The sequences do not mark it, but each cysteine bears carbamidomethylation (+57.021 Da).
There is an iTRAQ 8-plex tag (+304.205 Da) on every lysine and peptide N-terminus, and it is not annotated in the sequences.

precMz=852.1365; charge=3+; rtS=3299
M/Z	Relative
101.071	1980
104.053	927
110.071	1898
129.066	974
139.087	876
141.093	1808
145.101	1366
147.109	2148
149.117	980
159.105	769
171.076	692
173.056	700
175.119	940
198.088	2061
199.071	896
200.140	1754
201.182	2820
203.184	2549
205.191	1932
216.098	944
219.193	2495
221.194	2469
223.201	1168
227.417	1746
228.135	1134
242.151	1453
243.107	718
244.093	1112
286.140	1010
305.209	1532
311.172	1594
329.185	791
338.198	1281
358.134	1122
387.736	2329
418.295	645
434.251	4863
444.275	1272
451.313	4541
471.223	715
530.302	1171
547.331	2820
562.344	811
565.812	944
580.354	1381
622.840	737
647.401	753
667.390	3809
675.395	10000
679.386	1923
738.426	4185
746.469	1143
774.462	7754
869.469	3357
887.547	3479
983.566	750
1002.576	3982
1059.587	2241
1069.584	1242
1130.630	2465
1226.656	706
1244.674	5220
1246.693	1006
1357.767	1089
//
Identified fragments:
- 451.313: y1 +K
- 580.354: y2 +E
- 667.390: y3 +S
- 738.426: y4 +A
- 869.469: y5 +M
- 1069.584: y7 +SI
- 434.251: b1 +E
- 547.331: b2 +L
- 675.395: b3 +Q
- 774.462: b4 +V
- 887.547: b5 +L
- 1002.576: b6 +D
- 1059.587: b7 +G
- 1130.630: b8 +A
- 1244.674: b9 +N
- 1357.767: b10 +I
- 562.344: y2-18
- 1226.656: b9-18
- 647.401: a3
- 746.469: a4
- 129.066: int GA
- 173.056: int DG
- 198.088: int QS-18
- 200.140: int QV-28
- 216.098: int QS
- 228.135: int QV
- 242.151: int LQ
- 243.107: int GAN
- 244.093: int DGA
- 286.140: int LDG
- 358.134: int DGAN
- 101.071: imm(Q)
- 104.053: imm(M)
- 305.209: whole tag
Candidate sequences:
#1 ELQVLDGANIQSIMASEK - 99%
Modifications: only the fixed ones
Backbone bonds with an ion: 16 of 17
Neutral mass: 2553.388 Da
Order not fixed by the main ion series: S12-I13

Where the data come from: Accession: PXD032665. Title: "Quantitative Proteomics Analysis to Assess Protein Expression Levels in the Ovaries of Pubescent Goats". Source species: Capra hircus. Recorded for this sample: strain: Anhui white goat; material: ovary; itraq mix: prepubertal and pubertal ovaries. Cleaved with trypsin. These spectra were measured on Q Exactive HF.